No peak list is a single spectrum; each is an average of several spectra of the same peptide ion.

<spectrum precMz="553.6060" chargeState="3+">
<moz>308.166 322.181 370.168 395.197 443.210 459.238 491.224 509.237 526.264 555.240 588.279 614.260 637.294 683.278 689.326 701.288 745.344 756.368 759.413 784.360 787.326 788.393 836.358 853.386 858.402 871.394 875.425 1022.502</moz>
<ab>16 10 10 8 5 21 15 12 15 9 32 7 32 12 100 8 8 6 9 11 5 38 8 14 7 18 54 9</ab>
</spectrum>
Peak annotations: y2 +FR 322.181 | y3 +H 459.238 | y4 +E 588.279 | y5 +T 689.326 | y6 +V 788.393 | y7 +S 875.425 | b3 +GIH 308.166 | b4 +S 395.197 | b5 +N 509.237 | b6 +Q 637.294 | b7 +F 784.360 | b8 +S 871.394 | y7-NH3 858.402 | b5-H2O 491.224 | b8-H2O 853.386 | a7 756.368
Peptide call: GIHSNQFSVTEHFR
Match probability: 99%
Mods: none
Calculated monoisotopic mass: 1657.7961 Da
Stretches of unproven order: G1-H3, F13-R14

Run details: Species: Zea mays. Peptide fragmentation: CID.